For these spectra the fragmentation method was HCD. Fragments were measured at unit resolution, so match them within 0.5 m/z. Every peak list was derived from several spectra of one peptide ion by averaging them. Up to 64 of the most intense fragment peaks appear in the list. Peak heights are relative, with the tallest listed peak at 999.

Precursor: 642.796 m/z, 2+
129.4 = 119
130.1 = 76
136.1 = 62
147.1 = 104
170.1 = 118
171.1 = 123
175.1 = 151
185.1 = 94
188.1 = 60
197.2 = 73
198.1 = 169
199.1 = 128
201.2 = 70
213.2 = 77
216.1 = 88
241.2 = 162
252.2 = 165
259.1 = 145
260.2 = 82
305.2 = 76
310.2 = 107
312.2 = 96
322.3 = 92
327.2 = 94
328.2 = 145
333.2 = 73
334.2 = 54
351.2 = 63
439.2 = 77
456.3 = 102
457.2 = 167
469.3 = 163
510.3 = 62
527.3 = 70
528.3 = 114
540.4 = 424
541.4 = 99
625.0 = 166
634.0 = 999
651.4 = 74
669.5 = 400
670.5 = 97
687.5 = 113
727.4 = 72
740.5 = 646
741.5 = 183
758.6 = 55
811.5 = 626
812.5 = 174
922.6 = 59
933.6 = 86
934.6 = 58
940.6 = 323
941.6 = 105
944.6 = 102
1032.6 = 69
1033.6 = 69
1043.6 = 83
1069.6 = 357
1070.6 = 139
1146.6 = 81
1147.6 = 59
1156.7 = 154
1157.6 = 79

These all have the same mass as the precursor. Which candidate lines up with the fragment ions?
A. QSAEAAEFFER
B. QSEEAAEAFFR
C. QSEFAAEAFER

B
Matched b and y ion counts: 6 for A, 11 for B and 7 for C.

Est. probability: 99%
Assignments: 175.1: y1+ | 188.1: a2+ | 198.1: b2-H2O+ | 216.1: b2+ | 305.2: y2-NH3+ | 322.3: y2+ | 327.2: b3-H2O+ | 328.2: b3-NH3+ | 456.3: b4-H2O+ | 457.2: b4-NH3+ | 469.3: y3+ | 527.3: b5-H2O+ | 528.3: b5-NH3+ | 540.4: y4+ | 541.4: y4+ M+1 | 634.0: prec-H2O++ | 651.4: y5-H2O+ | 669.5: y5+ | 670.5: y5+ M+1 | 727.4: b7-H2O+ | 740.5: y6+ | 741.5: y6+ M+1 | 811.5: y7+ | 812.5: y7+ M+1 | 922.6: y8-H2O+ | 940.6: y8+ | 941.6: y8+ M+1 | 1069.6: y9+ | 1070.6: y9+ M+1 | 1156.7: y10+ | 1157.6: y10+ M+1